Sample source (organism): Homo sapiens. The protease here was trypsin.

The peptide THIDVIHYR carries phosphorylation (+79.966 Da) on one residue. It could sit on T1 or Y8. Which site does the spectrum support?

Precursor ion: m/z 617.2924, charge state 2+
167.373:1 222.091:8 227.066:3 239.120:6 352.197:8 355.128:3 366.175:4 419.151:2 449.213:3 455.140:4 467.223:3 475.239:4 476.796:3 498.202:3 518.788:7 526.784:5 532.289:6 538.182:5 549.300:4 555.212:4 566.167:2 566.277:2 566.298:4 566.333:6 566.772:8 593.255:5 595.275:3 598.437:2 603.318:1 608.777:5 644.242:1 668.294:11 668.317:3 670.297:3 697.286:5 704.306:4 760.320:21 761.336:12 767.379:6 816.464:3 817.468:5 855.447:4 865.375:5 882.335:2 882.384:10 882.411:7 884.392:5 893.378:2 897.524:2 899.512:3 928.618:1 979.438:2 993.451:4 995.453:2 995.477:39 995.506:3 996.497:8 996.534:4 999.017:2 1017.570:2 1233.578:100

Y8 fits y4 at 668.294, y6 at 882.384 and y7 at 995.477; the alternative, T1, fails to. Y8 bears the modification, and the peptide is THIDVIHY[Phospho]R.

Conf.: 0.99
Interpreted peaks: b3 352.197, b4-H2O 449.213, b4 467.223, y3-NH3 538.182, y3 555.212, b5 566.298, y8^2 566.772, int. VIHY[Phospho] 593.255, precursor-NH3^2 608.777, y4 668.294, y6-NH3 865.375, y6 882.384, y7 995.477, precursor 1233.578